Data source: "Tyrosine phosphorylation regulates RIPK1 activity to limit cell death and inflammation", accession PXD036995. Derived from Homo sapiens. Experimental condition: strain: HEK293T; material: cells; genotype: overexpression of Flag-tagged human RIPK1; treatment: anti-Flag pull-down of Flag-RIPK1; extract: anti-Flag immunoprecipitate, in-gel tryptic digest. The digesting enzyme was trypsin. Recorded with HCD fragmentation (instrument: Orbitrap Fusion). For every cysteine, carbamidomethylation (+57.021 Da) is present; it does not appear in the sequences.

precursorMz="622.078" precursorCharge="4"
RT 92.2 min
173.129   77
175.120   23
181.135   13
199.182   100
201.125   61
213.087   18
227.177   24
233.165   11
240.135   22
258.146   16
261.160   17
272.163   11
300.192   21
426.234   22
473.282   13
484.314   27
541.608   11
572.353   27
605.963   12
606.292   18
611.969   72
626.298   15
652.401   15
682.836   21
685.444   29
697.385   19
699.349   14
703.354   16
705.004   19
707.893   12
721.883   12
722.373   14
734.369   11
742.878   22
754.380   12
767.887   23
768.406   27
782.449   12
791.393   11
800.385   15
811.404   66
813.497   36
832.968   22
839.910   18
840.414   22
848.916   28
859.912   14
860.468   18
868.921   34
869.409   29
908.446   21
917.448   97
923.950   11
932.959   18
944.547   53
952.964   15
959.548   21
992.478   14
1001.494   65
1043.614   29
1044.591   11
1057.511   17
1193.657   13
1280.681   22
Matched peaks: none
Leading candidate: none found
Neutral mass: 2484.283 Da